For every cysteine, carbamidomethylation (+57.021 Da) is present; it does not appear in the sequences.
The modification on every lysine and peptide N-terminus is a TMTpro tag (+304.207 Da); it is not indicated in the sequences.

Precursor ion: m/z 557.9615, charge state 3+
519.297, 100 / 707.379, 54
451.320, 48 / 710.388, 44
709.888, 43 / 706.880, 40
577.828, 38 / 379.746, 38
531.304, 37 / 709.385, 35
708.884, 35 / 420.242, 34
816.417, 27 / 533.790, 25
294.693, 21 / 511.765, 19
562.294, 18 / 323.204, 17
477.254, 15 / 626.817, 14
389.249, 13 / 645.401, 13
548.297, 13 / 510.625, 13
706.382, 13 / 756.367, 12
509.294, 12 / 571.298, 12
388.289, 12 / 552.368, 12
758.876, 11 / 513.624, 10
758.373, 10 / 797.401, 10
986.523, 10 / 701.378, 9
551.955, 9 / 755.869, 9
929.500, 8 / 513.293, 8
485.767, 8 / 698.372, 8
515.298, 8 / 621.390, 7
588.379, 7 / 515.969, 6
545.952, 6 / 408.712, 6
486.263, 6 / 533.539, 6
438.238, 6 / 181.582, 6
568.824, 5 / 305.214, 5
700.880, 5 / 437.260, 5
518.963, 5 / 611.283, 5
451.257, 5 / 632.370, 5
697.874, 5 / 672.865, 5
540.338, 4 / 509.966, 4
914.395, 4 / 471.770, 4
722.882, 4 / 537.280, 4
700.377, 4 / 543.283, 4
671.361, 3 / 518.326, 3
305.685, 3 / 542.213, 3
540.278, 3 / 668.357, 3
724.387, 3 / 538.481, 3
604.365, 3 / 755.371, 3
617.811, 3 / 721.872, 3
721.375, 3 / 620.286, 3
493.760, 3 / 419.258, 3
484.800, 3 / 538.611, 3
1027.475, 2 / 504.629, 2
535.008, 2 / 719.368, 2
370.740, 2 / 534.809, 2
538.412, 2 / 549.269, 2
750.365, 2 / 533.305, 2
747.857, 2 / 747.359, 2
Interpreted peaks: 451.320 y1, 588.379 y2, 294.693 y2++, 645.401 y3, 323.204 y3++, 379.746 y4++, 437.260 y5++, 419.258 b1, 518.326 b2, 632.370 b3, 914.395 b5, 1027.475 b6, 611.283 b8++, 471.770 y6-H3PO4++, 816.417 b5-H3PO4, 929.500 b6-H3PO4, 986.523 b7-H3PO4, 562.294 b8-H3PO4++, 551.955 parent-H2O+++, 305.214 cleaved tag
Possible sequences: {"NVNS[Phospho]DIGHK": 0.99}
Monoisotopic mass: 1670.8638 Da
Matched intensity: 22%
Bonds covered: 8 of 8
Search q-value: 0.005
Protein match: Uncharacterized protein (PF3D7_1122500, Q8IIE1)
Observed mass: 1670.863 Da
Order not shown by the fragments: none

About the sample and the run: The specimen is from Plasmodium falciparum 3D7. Conditions of this sample: strain: 3D7; material: schizonts; treatment: compound 2 for 2 h then washout for 15 min; extract: phosphopeptides (SMOAC TiO2 and Fe-NTA), high pH reversed-phase fraction; tmt mix: PKG-GFP control, pkg T695A and pkg T695E lines (rapamycin treated), 3 biological x 2 technical replicates; fraction: 4. Peptides were generated by digestion with trypsin. The measurements used Orbitrap Eclipse as the mass spectrometer and CID for fragmentation.